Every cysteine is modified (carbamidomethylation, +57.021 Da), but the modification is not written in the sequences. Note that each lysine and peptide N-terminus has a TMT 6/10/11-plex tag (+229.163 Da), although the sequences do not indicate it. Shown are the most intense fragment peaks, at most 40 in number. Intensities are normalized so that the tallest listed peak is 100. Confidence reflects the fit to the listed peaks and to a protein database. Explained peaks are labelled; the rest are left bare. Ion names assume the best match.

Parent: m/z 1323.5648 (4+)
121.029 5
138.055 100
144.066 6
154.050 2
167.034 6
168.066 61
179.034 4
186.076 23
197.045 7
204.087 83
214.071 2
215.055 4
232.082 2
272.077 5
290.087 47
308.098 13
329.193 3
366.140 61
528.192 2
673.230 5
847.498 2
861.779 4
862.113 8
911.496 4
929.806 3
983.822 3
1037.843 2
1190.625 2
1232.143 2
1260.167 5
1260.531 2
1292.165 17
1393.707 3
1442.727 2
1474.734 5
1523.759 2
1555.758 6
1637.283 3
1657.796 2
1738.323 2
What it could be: none found
Observed mass: 5290.230 Da

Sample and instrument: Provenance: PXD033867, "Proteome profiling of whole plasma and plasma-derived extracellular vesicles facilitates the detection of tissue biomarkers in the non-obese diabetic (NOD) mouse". The sample originates from Mus musculus. The sample: strain: NOD; fraction: HiRIEF fraction 01. Protease used: trypsin. The spectra come from Q Exactive HF, and fragmentation was by HCD.